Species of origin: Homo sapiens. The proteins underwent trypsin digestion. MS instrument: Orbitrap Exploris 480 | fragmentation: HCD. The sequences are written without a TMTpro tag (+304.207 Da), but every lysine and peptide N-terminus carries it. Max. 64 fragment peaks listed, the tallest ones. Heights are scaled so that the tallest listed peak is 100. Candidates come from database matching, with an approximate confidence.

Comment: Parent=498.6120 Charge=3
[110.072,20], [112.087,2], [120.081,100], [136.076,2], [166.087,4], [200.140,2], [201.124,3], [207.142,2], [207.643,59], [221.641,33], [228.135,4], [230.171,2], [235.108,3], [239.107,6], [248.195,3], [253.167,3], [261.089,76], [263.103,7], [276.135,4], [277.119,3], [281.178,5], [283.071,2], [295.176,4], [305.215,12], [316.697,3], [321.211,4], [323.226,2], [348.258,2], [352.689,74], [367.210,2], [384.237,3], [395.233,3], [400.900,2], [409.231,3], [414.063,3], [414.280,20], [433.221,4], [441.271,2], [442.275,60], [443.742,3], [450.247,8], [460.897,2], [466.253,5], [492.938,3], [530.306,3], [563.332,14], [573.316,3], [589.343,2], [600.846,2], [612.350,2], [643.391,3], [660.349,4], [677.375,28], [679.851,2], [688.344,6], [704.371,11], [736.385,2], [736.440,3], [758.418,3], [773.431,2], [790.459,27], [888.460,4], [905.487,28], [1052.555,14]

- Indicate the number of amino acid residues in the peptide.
  9 residues.

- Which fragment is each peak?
  166.09 y1; 450.25 y3; 563.33 y4; 677.38 y5; 790.46 y6; 905.49 y7; 1052.56 y8; 442.28 b1; 221.64 b1(2+); 589.34 b2; 295.18 b2(2+); 704.37 b3; 352.69 b3(2+); 409.23 b4(2+); 466.25 b5(2+); 600.85 b7(2+); 276.14 y2-18; 277.12 y2-17; 433.22 y3-17; 660.35 y5-17; 773.43 y6-17; 888.46 y7-17; 414.28 a1; 492.94 p-17(3+); 200.14 int LN-28; 228.14 int LN; 235.11 int FD-28; 263.10 int FD; 384.24 int NLR; 110.07 H immonium; 112.09 R-17 immonium; 120.08 F immonium; 305.22 whole tag

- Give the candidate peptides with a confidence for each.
  1) HFDLNLRQF (confidence 0.99)